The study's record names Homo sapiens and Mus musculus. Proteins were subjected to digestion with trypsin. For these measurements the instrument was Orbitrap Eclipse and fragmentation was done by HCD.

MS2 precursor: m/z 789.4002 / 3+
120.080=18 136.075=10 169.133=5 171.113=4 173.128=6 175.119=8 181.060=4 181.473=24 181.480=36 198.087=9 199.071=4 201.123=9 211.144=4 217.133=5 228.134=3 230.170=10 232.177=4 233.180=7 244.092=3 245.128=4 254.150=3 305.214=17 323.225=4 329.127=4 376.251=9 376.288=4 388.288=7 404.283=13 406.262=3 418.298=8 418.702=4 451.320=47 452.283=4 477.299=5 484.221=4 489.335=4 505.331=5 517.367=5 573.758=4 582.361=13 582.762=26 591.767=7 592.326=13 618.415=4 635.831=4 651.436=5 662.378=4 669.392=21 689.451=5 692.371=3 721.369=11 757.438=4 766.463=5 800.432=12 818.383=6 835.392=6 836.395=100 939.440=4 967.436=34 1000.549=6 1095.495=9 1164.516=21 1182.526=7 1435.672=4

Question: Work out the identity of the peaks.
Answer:
mz,ion
451.32,y1
582.36,y2
669.39,y3
800.43,y4
1000.55,y6
376.25,b1
477.30,b2
592.33,b3
721.37,b4
836.40,b5
967.44,b6
1095.50,b7
1182.53,b8
818.38,b5-H2O
1164.52,b8-H2O
1435.67,b11-H2O
939.44,a6
173.13,internal SL-CO
201.12,internal SL
305.21,whole tag

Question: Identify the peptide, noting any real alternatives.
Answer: [TMTpro]-ATDEDMQSLASLMSMK[TMTpro]
Reliability: 0.99

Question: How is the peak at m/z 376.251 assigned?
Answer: m/z 376.251 represents b1, namely the first residue (A), charge 1+.

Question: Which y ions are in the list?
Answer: y1, y2, y3, y4 and y6.

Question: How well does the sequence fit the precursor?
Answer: Referenced to the computed m/z of 789.4014, the error is -1.6 ppm.